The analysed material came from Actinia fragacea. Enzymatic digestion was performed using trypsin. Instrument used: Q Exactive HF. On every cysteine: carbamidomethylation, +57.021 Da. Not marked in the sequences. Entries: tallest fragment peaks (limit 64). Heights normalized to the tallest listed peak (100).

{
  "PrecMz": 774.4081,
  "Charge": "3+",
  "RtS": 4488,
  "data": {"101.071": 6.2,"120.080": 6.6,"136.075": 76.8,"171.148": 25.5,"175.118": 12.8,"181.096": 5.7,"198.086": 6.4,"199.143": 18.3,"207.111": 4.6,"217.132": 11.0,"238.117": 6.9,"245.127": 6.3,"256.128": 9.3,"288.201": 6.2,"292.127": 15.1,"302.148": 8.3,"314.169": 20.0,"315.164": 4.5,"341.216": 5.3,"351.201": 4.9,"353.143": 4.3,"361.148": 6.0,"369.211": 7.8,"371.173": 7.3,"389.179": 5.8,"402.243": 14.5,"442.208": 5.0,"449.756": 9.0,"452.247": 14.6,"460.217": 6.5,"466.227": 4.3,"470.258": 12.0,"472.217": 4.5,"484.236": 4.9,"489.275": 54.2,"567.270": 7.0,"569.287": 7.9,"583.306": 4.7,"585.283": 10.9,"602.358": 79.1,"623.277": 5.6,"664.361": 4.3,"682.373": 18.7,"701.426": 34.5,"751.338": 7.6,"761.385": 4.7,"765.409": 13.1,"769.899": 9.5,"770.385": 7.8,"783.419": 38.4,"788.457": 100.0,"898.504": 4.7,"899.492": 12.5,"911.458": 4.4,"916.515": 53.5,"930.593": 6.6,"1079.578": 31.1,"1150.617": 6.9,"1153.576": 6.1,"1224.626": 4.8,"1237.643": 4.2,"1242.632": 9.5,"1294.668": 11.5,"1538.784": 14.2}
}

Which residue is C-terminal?
R, that is, arginine.

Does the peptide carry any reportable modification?
Modifications to report: none.

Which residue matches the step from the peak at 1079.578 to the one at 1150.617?
They sit 71.039 apart, and that matches alanine (A) (residue mass 71.037).

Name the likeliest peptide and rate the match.
IVDPGTLSPFGSAYQSVLSNIR
Est. probability: 99%

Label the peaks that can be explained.
y1 +R 175.118, y2 +I 288.201, y3 +N 402.243, y4 +S 489.275, y5 +L 602.358, y6 +V 701.426, y7 +S 788.457, y8 +Q 916.515, y9 +Y 1079.578, y10 +A 1150.617, y11 +S 1237.643, y12 +G 1294.668, y14 +PF 1538.784, y14 2+ 769.899, b6 583.306, b8 +LS 783.419, b13 1242.632, y8-H2O 898.504, y8-NH3 899.492, y8-H2O 2+ 449.756, y14-NH3 2+ 761.385, b8-H2O 765.409, b12-H2O 1153.576, b13-H2O 1224.626, int PF-CO 217.132, int PGT-H2O 238.117, int PF 245.127, int PGT 256.128, int YQ 292.127, int PFG 302.148, int QSV 315.164, int PGTL 369.211, int SPFG 389.179, int PFGSA 460.217, int PFGSAY 623.277, imm Q 101.071, imm F 120.080, imm Y 136.075

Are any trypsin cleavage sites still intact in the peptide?
Missed sites: 0.